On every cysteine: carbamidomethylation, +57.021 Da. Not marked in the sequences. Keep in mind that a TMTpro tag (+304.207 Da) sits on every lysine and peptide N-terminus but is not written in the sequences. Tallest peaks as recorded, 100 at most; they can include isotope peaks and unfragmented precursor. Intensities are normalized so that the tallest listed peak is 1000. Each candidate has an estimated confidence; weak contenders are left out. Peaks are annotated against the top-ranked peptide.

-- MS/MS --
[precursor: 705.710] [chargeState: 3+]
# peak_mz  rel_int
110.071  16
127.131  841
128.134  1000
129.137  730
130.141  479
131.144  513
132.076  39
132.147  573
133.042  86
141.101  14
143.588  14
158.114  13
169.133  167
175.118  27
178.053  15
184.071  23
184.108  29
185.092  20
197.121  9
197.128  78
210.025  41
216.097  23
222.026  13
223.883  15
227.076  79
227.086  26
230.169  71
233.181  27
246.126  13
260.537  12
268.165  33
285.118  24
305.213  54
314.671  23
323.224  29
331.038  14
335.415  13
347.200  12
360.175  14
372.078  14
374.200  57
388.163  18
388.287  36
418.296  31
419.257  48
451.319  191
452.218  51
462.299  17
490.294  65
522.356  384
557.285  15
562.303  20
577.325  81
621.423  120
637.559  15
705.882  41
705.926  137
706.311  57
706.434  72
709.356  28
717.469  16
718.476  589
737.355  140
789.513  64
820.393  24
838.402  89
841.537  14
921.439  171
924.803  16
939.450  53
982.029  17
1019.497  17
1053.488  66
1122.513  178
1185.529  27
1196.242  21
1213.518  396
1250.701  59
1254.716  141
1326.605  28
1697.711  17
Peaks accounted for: 451.319 y1 | 522.356 y2 | 621.423 y3 | 718.476 y4 | 789.513 y5 | 419.257 b1 | 490.294 b2 | 577.325 b3 | 737.355 b4 | 838.402 b5 | 939.450 b6 | 1053.488 b7 | 1213.518 b8 | 1326.605 b9 | 820.393 b5-H2O | 921.439 b6-H2O | 462.299 a2 | 709.356 a4 | 1185.529 a8 | 169.133 internal PV-CO | 197.128 internal PV | 216.097 internal TN | 268.165 internal APV | 388.163 internal NCL | 133.042 imm(C(cam)) | 305.213 whole tag | 127.131 tag reporter | 128.134 tag reporter | 129.137 tag reporter | 130.141 tag reporter | 131.144 tag reporter | 132.147 tag reporter
Peptide: NASCTTNCLAPVAK
Probability: 99%
Modified residues: only the fixed ones; Elemental formula: C76[13C]14H153N21[15N]4O28S2; Monoisotopic mass: 2114.1109 Da; Explained intensity: 81%; Specificity: one end was not made by the enzyme

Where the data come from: Proteins were subjected to digestion with trypsin. Tandem mass spectra were obtained on Orbitrap Exploris 480. Multiply charged fragments may be listed at their singly charged m/z, since the data were charge-deconvoluted.